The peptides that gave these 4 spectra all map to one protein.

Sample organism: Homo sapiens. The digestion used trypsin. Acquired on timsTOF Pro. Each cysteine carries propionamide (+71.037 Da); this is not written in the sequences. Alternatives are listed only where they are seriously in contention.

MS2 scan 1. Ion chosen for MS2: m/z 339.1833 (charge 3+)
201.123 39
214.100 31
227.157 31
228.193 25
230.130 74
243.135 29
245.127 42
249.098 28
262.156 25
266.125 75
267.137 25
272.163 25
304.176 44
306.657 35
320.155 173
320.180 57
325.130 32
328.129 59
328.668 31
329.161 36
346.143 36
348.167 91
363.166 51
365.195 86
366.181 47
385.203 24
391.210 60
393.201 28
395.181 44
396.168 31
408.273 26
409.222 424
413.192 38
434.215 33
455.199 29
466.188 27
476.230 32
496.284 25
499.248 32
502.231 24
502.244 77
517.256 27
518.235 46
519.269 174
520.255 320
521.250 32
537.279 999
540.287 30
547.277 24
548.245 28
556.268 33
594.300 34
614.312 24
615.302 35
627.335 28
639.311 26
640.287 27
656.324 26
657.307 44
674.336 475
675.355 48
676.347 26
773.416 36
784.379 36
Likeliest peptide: LEVHQFSR, probability 0.99
Annotation:
201.123 39 ?
214.100 31 ?
227.157 31 ?
228.193 25 ?
230.130 74 ?
243.135 29 b2
245.127 42 y2-NH3
249.098 28 ?
262.156 25 y2
266.125 75 internal-HQ
267.137 25 ?
272.163 25 ?
304.176 44 ?
306.657 35 ?
320.155 173 ?
320.180 57 ?
325.130 32 ?
328.129 59 ?
328.668 31 y5-H2O++
329.161 36 y5-NH3++
346.143 36 ?
348.167 91 internal-EVH-H2O
363.166 51 internal-QFS
365.195 86 internal-VHQ
366.181 47 internal-EVH
385.203 24 ?
391.210 60 y3-H2O
393.201 28 ?
395.181 44 ?
396.168 31 ?
408.273 26 ?
409.222 424 y3
413.192 38 ?
434.215 33 ?
455.199 29 ?
466.188 27 ?
476.230 32 ?
496.284 25 ?
499.248 32 ?
502.231 24 ?
502.244 77 ?
517.256 27 ?
518.235 46 ?
519.269 174 y4-H2O
520.255 320 y4-NH3
521.250 32 ?
537.279 999 y4
540.287 30 ?
547.277 24 ?
548.245 28 ?
556.268 33 ?
594.300 34 ?
614.312 24 ?
615.302 35 ?
627.335 28 ?
639.311 26 ?
640.287 27 ?
656.324 26 y5-H2O
657.307 44 y5-NH3
674.336 475 y5
675.355 48 ?
676.347 26 ?
773.416 36 y6
784.379 36 ?

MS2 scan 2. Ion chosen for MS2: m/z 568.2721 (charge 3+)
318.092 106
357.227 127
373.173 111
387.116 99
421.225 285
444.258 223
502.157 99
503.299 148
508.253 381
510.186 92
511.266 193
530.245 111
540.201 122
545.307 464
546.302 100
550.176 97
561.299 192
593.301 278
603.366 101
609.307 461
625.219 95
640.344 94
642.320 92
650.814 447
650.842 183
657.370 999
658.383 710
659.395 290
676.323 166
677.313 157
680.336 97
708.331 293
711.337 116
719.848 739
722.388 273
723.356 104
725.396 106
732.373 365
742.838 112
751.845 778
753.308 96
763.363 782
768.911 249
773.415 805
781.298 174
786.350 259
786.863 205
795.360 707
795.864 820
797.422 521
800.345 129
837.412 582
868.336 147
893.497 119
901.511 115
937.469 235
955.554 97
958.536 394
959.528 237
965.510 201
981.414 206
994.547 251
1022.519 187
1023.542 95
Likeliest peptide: LSSDDYGKDLTSVM[Oxidation]R, probability 0.99
Annotation:
318.092 106 internal-SDD
357.227 127 y3-CH4SO
373.173 111 ?
387.116 99 ?
421.225 285 y3
444.258 223 y4-CH4SO
502.157 99 ?
503.299 148 ?
508.253 381 y4
510.186 92 ?
511.266 193 ?
530.245 111 ?
540.201 122 ?
545.307 464 y5-CH4SO
546.302 100 ?
550.176 97 ?
561.299 192 y10-CH4SO++
593.301 278 y10++
603.366 101 ?
609.307 461 y5
625.219 95 ?
640.344 94 ?
642.320 92 ?
650.814 447 y11++
650.842 183 ?
657.370 999 ?
658.383 710 ?
659.395 290 ?
676.323 166 ?
677.313 157 ?
680.336 97 ?
708.331 293 y12++
711.337 116 ?
719.848 739 y13-CH4SO++
722.388 273 y6
723.356 104 ?
725.396 106 ?
732.373 365 ?
742.838 112 y13-H2O++
751.845 778 y13++
753.308 96 ?
763.363 782 y14-CH4SO++
768.911 249 ?
773.415 805 y7-CH4SO
781.298 174 ?
786.350 259 y14-H2O++
786.863 205 ?
795.360 707 y14++
795.864 820 y14++ isotope
797.422 521 ?
800.345 129 ?
837.412 582 y7
868.336 147 ?
893.497 119 ?
901.511 115 y8-CH4SO
937.469 235 ?
955.554 97 ?
958.536 394 y9-CH4SO
959.528 237 ?
965.510 201 y8
981.414 206 b9
994.547 251 ?
1022.519 187 y9
1023.542 95 ?

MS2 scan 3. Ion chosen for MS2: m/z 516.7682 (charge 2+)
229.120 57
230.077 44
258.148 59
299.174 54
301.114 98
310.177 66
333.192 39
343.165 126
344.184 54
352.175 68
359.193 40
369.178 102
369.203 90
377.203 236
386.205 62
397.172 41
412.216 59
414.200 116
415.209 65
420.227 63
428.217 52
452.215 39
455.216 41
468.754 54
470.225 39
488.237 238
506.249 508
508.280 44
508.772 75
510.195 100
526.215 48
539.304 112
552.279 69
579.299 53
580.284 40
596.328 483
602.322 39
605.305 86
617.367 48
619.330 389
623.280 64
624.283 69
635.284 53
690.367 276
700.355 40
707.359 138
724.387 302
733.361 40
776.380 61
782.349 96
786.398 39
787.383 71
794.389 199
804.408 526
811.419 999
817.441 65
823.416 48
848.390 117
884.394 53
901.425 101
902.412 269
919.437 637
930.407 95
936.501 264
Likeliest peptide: LDNAIETEK, probability 0.99
Annotation:
229.120 57 b2
230.077 44 internal-DN
258.148 59 y2-H2O
299.174 54 internal-NAI
301.114 98 internal-DNA
310.177 66 ?
333.192 39 ?
343.165 126 b3
344.184 54 internal-IET
352.175 68 ?
359.193 40 y3-H2O
369.178 102 ?
369.203 90 ?
377.203 236 y3
386.205 62 a4
397.172 41 b4-NH3
412.216 59 ?
414.200 116 b4
415.209 65 ?
420.227 63 ?
428.217 52 internal-NAIE
452.215 39 ?
455.216 41 ?
468.754 54 ?
470.225 39 ?
488.237 238 y4-H2O
506.249 508 y4
508.280 44 ?
508.772 75 ?
510.195 100 ?
526.215 48 ?
539.304 112 ?
552.279 69 ?
579.299 53 ?
580.284 40 ?
596.328 483 ?
602.322 39 ?
605.305 86 ?
617.367 48 ?
619.330 389 y5
623.280 64 ?
624.283 69 ?
635.284 53 ?
690.367 276 y6
700.355 40 ?
707.359 138 ?
724.387 302 ?
733.361 40 ?
776.380 61 ?
782.349 96 ?
786.398 39 y7-H2O
787.383 71 y7-NH3
794.389 199 ?
804.408 526 y7
811.419 999 ?
817.441 65 ?
823.416 48 ?
848.390 117 ?
884.394 53 ?
901.425 101 y8-H2O
902.412 269 y8-NH3
919.437 637 y8
930.407 95 ?
936.501 264 ?

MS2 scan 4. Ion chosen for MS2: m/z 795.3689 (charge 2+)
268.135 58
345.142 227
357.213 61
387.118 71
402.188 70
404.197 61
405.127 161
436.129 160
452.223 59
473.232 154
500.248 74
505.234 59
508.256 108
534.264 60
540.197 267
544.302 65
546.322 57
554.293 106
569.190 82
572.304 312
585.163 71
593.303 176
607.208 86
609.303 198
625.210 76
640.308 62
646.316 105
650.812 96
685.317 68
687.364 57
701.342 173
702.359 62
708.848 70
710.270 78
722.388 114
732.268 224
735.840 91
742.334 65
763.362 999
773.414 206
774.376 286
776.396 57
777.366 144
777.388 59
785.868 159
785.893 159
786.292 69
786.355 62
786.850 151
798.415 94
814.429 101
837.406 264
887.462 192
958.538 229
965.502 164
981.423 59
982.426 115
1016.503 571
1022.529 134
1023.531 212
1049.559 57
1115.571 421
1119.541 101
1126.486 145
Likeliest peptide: SSDDYGKDLTSVM[Oxidation]R, probability 0.99
Annotation:
268.135 58 ?
345.142 227 ?
357.213 61 internal-KDL
387.118 71 b4-H2O
402.188 70 ?
404.197 61 y3-NH3
405.127 161 b4
436.129 160 ?
452.223 59 ?
473.232 154 ?
500.248 74 ?
505.234 59 ?
508.256 108 y4
534.264 60 ?
540.197 267 ?
544.302 65 ?
546.322 57 ?
554.293 106 ?
569.190 82 ?
572.304 312 ?
585.163 71 ?
593.303 176 y10++
607.208 86 b6-H2O
609.303 198 y5
625.210 76 b6
640.308 62 ?
646.316 105 ?
650.812 96 y11++
685.317 68 ?
687.364 57 ?
701.342 173 ?
702.359 62 ?
708.848 70 ?
710.270 78 ?
722.388 114 y6
732.268 224 ?
735.840 91 ?
742.334 65 ?
763.362 999 precursor-CH4SO++
773.414 206 y7-CH4SO
774.376 286 ?
776.396 57 ?
777.366 144 ?
777.388 59 ?
785.868 159 ?
785.893 159 ?
786.292 69 ?
786.355 62 precursor-H2O++
786.850 151 precursor-NH3++
798.415 94 ?
814.429 101 ?
837.406 264 y7
887.462 192 ?
958.538 229 y9-CH4SO
965.502 164 y8
981.423 59 b9
982.426 115 ?
1016.503 571 ?
1022.529 134 y9
1023.531 212 ?
1049.559 57 ?
1115.571 421 ?
1119.541 101 ?
1126.486 145 ?

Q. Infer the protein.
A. Spectrin beta chain, non-erythrocytic 1 (SPTBN1, Q01082).